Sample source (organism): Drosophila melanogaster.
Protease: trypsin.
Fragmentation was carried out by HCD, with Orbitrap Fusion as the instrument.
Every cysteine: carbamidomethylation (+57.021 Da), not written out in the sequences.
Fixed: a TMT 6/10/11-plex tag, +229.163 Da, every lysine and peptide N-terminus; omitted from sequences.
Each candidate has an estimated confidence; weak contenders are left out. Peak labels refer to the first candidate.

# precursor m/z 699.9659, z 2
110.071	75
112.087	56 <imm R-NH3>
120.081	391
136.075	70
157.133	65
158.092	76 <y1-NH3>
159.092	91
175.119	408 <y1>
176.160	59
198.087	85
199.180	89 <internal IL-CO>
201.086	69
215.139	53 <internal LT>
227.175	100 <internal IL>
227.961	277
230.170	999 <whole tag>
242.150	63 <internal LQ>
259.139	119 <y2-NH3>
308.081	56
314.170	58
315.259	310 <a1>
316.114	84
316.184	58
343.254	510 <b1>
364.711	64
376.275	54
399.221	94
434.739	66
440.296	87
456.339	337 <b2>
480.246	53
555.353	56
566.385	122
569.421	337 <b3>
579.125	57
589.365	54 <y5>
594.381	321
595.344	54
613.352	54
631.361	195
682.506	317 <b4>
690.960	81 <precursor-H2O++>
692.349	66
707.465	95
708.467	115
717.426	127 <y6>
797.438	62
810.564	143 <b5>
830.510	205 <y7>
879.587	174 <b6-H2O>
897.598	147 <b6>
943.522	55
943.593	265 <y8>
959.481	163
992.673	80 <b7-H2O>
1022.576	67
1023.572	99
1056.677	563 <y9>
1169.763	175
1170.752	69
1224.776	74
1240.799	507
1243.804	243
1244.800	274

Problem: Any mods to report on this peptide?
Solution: The answer is no.

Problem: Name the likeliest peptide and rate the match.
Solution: IILLQSLLTR
Confidence: high, 99%